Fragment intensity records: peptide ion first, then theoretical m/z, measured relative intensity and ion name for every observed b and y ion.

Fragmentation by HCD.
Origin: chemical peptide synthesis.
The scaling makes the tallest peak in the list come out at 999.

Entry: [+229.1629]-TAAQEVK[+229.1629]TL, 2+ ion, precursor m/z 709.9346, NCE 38
331.218 = 899 "b1+"
402.255 = 799 "b2+"
473.292 = 699 "b3+"
590.407 = 719 "y3+"
593.863 = 929 "b7++"
601.351 = 500 "b4+"
644.387 = 539 "b8++"
689.476 = 519 "y4+"
730.393 = 999 "b5+"
818.518 = 290 "y5+"
829.462 = 509 "b6+"
946.577 = 250 "y6+"
1017.614 = 260 "y7+"
1088.651 = 380 "y8+"

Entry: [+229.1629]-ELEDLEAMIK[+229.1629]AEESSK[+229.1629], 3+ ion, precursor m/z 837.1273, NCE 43
359.213 = 999 "b1+"
376.276 = 320 "y1+"
463.308 = 190 "y2+"
472.297 = 290 "b2+"
550.340 = 290 "y3+"
601.339 = 260 "b3+"
618.864 = 100 "y7++"
675.406 = 60 "y8++"
679.382 = 170 "y4+"
716.366 = 899 "b4+"
740.926 = 40 "y9++"
776.444 = 80 "y10++"
808.425 = 160 "y5+"
815.960 = 110 "b10++"
829.450 = 220 "b5+"
840.966 = 30 "y11++"
851.479 = 30 "b11++"
879.462 = 280 "y6+"
897.508 = 60 "y12++"
916.000 = 40 "b12++"
955.021 = 20 "y13++"
958.493 = 350 "b6+"
980.521 = 40 "b13++"
1019.543 = 20 "y14++"
1029.530 = 330 "b7+"
1076.085 = 20 "y15++"
1160.571 = 150 "b8+"
1236.720 = 60 "y7+"
1273.655 = 60 "b9+"
1349.804 = 20 "y8+"
1480.844 = 10 "y9+"

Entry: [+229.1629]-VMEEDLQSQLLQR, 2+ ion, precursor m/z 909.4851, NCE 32
175.119 = 629 "y1+"
303.178 = 130 "y2+"
329.239 = 833 "b1+"
416.262 = 351 "y3+"
460.279 = 296 "b2+"
529.346 = 296 "y4+"
589.322 = 222 "b3+"
657.404 = 130 "y5+"
718.364 = 296 "b4+"
744.436 = 906 "y6+"
833.391 = 999 "b5+"
872.495 = 370 "y7+"
946.475 = 407 "b6+"
985.579 = 980 "y8+"
1100.606 = 278 "y9+"
1161.566 = 130 "b8+"
1229.648 = 333 "y10+"
1289.625 = 259 "b9+"
1358.691 = 370 "y11+"
1402.708 = 222 "b10+"
1489.732 = 796 "y12+"
1515.793 = 204 "b11+"
1643.851 = 185 "b12+"

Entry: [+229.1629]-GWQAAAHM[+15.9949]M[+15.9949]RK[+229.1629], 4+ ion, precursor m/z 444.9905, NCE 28
321.840 = 156 "y5+++"
340.210 = 31 "y3++"
345.519 = 140 "y6+++"
369.198 = 234 "y7+++"
376.276 = 31 "y1+"
392.877 = 203 "y8+++"
413.727 = 125 "y4++"
473.271 = 390 "b2+"
482.257 = 609 "y5++"
517.775 = 968 "y6++"
553.294 = 999 "y7++"
588.813 = 749 "y8++"
601.330 = 640 "b3+"
672.367 = 328 "b4+"
743.404 = 94 "b5+"
814.441 = 47 "b6+"

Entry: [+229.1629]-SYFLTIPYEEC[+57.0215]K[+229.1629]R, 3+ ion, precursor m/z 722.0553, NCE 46
175.119 = 260 "y1+"
266.692 = 10 "y2++"
317.202 = 450 "b1+"
346.707 = 40 "y3++"
411.229 = 50 "y4++"
475.750 = 10 "y5++"
480.266 = 709 "b2+"
532.377 = 30 "y2+"
605.808 = 100 "y7++"
627.334 = 999 "b3+"
662.350 = 10 "y8++"
692.407 = 70 "y3+"
740.418 = 440 "b4+"
821.450 = 60 "y4+"
841.466 = 180 "b5+"
950.493 = 40 "y5+"
954.550 = 20 "b6+"
1113.556 = 40 "y6+"
1210.609 = 240 "y7+"
1323.693 = 20 "y8+"
1424.740 = 20 "y9+"

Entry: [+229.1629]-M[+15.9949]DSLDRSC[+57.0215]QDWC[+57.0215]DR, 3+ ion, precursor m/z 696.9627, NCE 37
175.119 = 999 "y1+"
290.146 = 93 "y2+"
377.206 = 13 "b1+"
450.177 = 107 "y3+"
482.242 = 27 "b6++"
492.233 = 53 "b2+"
579.265 = 40 "b3+"
636.256 = 959 "y4+"
641.756 = 493 "y9++"
727.316 = 186 "b10++"
751.283 = 200 "y5+"
755.812 = 53 "y11++"
799.328 = 546 "y12++"
807.376 = 53 "b5+"
820.356 = 27 "b11++"
856.841 = 226 "y13++"
879.341 = 146 "y6+"
957.885 = 67 "b13++"
1039.372 = 107 "y7+"
1126.404 = 253 "y8+"

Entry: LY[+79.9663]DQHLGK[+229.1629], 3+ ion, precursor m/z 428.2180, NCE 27
273.694 = 30 "y3++"
342.224 = 180 "y4++"
357.121 = 110 "b2+"
369.136 = 290 "b5++"
376.276 = 90 "y1+"
406.253 = 80 "y5++"
425.678 = 60 "b6++"
433.297 = 989 "y2+"
463.766 = 220 "y6++"
472.148 = 190 "b3+"
546.381 = 410 "y3+"
585.281 = 999 "y7++"
600.207 = 80 "b4+"
683.440 = 30 "y4+"
737.265 = 190 "b5+"